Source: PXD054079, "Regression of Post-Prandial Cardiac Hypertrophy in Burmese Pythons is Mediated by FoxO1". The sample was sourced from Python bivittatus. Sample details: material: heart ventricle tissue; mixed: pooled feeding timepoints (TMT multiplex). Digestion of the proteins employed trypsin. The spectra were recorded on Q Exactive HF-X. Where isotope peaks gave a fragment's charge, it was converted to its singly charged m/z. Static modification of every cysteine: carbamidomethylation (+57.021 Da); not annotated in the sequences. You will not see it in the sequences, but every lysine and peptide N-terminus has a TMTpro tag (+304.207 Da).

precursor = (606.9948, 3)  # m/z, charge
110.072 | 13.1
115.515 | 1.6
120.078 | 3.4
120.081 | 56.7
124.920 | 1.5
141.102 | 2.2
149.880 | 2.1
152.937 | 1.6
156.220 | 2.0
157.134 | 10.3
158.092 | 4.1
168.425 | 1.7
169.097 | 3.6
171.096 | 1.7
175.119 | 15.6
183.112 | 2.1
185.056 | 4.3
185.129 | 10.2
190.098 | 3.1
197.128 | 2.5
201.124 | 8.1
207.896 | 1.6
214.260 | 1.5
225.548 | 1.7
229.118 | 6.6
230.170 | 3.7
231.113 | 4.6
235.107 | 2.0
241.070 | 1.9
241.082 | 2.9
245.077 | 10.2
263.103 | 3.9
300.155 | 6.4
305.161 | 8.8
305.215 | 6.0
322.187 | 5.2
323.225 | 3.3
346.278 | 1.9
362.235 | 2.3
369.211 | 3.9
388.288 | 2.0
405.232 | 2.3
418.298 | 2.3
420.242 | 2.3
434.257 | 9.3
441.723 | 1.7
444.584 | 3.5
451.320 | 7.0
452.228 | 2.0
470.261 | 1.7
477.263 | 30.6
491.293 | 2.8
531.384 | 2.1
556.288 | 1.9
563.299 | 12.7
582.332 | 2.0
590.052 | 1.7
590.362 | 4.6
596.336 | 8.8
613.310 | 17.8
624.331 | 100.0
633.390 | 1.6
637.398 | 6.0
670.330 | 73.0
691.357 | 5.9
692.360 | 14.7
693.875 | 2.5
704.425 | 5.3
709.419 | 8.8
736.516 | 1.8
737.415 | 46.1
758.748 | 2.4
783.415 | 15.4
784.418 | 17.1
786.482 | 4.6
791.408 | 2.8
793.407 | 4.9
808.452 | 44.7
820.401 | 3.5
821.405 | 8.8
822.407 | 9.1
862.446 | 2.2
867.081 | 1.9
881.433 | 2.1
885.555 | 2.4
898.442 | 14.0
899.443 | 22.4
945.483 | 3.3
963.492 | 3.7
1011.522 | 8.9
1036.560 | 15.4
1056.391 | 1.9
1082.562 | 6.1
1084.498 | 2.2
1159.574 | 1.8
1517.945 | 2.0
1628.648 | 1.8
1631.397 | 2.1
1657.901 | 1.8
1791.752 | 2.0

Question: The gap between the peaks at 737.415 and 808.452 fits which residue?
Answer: Peak-to-peak difference 71.037; matches alanine (A), residue mass 71.037.

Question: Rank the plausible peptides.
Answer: GDFIALDLGGSFFR
How sure: firm, 99%

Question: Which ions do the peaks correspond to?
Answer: [(120.081, "imm(F)"), (157.134, "IA-28 internal"), (158.092, "y1-17"), (175.119, "y1"), (185.129, "IA internal"), (201.124, "LD-28 internal"), (229.118, "LD internal"), (235.107, "SF internal"), (263.103, "DF internal"), (300.155, "ALD internal"), (305.161, "y2-17"), (305.215, "whole tag"), (322.187, "y2"), (362.235, "b1"), (452.228, "y3-17"), (477.263, "b2"), (556.288, "y4"), (596.336, "a3"), (613.310, "y5"), (624.331, "b3"), (670.330, "y6"), (709.419, "a4"), (737.415, "b4"), (783.415, "y7"), (808.452, "b5"), (898.442, "y8"), (1011.522, "y9"), (1036.560, "b7"), (1082.562, "y10")]

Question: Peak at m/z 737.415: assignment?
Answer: That peak, m/z 737.415, is b4: the first 4 residues (GDFI), charge 1+.

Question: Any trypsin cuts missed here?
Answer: No site was missed.

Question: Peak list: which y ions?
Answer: y1, y2, y4, y5, y6, y7, y8, y9 and y10.

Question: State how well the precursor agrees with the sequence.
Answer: Error -0.6 ppm vs. calculated m/z 606.9952.